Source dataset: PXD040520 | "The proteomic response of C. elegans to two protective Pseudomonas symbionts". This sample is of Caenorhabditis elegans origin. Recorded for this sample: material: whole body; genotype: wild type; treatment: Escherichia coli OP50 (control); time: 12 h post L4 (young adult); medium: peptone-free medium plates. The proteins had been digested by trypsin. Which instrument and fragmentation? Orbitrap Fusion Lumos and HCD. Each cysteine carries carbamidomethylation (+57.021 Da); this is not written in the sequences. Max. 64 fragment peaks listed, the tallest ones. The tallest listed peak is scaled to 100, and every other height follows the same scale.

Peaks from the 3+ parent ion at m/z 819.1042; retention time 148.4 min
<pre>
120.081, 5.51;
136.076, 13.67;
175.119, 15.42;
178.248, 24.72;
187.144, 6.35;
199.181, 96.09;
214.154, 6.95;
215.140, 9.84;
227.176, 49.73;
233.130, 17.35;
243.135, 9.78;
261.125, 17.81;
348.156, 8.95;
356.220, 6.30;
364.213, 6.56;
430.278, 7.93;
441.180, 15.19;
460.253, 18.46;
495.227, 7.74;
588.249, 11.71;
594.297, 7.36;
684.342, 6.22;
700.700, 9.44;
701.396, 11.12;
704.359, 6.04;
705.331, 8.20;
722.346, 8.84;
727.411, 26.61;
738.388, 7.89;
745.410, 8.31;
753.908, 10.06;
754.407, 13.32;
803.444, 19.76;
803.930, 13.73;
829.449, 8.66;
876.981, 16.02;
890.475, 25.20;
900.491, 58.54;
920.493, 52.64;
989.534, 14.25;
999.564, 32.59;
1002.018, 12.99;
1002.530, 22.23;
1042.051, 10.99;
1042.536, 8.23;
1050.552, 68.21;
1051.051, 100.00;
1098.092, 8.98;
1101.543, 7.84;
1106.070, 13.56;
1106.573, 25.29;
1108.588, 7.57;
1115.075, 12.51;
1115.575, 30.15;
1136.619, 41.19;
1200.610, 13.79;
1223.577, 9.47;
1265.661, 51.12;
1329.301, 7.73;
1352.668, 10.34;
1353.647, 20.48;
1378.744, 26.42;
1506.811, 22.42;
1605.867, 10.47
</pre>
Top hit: IIEPYSFVQIEHVAQQIGIDR [near certain]
Modifications: none | Formula: C112H175N29O33 | Calculated monoisotopic mass: 2454.2907 Da | Intensity explained: 76% | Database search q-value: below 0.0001 | Protein match: Probable 26S proteasome regulatory subunit rpn-6.1 (rpn-6.1, Q20938) | Organism: Caenorhabditis elegans
Ions assigned:
<pre>
120.081, 5.51 F immonium;
136.076, 13.67 Y immonium;
175.119, 15.42 y1+;
178.248, 24.72 n/a;
187.144, 6.35 n/a;
199.181, 96.09 a2+;
214.154, 6.95 n/a;
215.140, 9.84 int(IE-CO);
227.176, 49.73 b2+;
233.130, 17.35 int(PY-CO);
243.135, 9.78 int(IE);
261.125, 17.81 int(PY);
348.156, 8.95 int(PYS);
356.220, 6.30 b3+;
364.213, 6.56 n/a;
430.278, 7.93 n/a;
441.180, 15.19 n/a;
460.253, 18.46 y4+;
495.227, 7.74 int(PYSF);
588.249, 11.71 n/a;
594.297, 7.36 int(PYSFV);
684.342, 6.22 n/a;
700.700, 9.44 y18+++;
701.396, 11.12 y6+;
704.359, 6.04 n/a;
705.331, 8.20 n/a;
722.346, 8.84 n/a;
727.411, 26.61 n/a;
738.388, 7.89 n/a;
745.410, 8.31 n/a;
753.908, 10.06 y13++;
754.407, 13.32 y13++ isotope;
803.444, 19.76 y14++;
803.930, 13.73 n/a;
829.449, 8.66 y7+;
876.981, 16.02 y15++;
890.475, 25.20 n/a;
900.491, 58.54 y8+;
920.493, 52.64 y16++;
989.534, 14.25 b17-H2O++;
999.564, 32.59 y9+;
1002.018, 12.99 y17++;
1002.530, 22.23 n/a;
1042.051, 10.99 y18-NH3++;
1042.536, 8.23 n/a;
1050.552, 68.21 y18++;
1051.051, 100.00 y18++ isotope;
1098.092, 8.98 n/a;
1101.543, 7.84 n/a;
1106.070, 13.56 y19-H2O++;
1106.573, 25.29 y19-NH3++;
1108.588, 7.57 n/a;
1115.075, 12.51 y19++;
1115.575, 30.15 y19++ isotope;
1136.619, 41.19 y10+;
1200.610, 13.79 n/a;
1223.577, 9.47 n/a;
1265.661, 51.12 y11+;
1329.301, 7.73 n/a;
1352.668, 10.34 n/a;
1353.647, 20.48 n/a;
1378.744, 26.42 y12+;
1506.811, 22.42 y13+;
1605.867, 10.47 y14+
</pre>